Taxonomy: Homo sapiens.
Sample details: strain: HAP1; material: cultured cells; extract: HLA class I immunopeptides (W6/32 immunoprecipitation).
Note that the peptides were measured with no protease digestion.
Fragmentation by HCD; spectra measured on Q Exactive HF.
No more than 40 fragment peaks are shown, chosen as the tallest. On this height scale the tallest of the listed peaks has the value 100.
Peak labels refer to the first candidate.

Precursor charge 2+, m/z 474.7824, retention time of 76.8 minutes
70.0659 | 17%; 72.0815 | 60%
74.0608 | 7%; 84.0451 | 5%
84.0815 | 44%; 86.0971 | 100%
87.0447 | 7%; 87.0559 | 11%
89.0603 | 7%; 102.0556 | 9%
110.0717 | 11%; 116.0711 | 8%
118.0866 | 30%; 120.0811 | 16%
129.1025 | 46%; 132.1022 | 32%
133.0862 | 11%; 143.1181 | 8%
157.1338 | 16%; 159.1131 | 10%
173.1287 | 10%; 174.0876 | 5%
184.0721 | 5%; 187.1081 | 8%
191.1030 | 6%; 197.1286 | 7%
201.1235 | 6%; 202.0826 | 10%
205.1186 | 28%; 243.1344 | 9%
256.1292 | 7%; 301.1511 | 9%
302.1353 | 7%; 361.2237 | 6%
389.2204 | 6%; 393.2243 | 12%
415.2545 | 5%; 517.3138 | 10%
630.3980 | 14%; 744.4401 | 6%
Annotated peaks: 72.0815: imm(V), 84.0815: imm(K-NH3), 86.0971: imm(L/I), 87.0559: imm(N), 118.0866: y1, 120.0811: imm(F), 174.0876: int. NS-CO, 184.0721: int. NS-H2O, 187.1081: y2-H2O, 202.0826: int. NS, 205.1186: y2, 301.1511: y3-H2O, 302.1353: y3-NH3, 389.2204: int. LFAG, 517.3138: b5, 630.3980: b6, 744.4401: b7
Sequence: KLFAGINSV
Reliability: 0.99
PTMs: none; Theoretical neutral mass: 947.5440 Da; Error: +6.6 ppm; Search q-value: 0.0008; Source protein: Cytoplasmic dynein 2 heavy chain 1 (DYNC2H1, Q8NCM8); Organism: Homo sapiens; Measured neutral mass: 947.550 Da; Order not fixed by the main ion series: K1-G5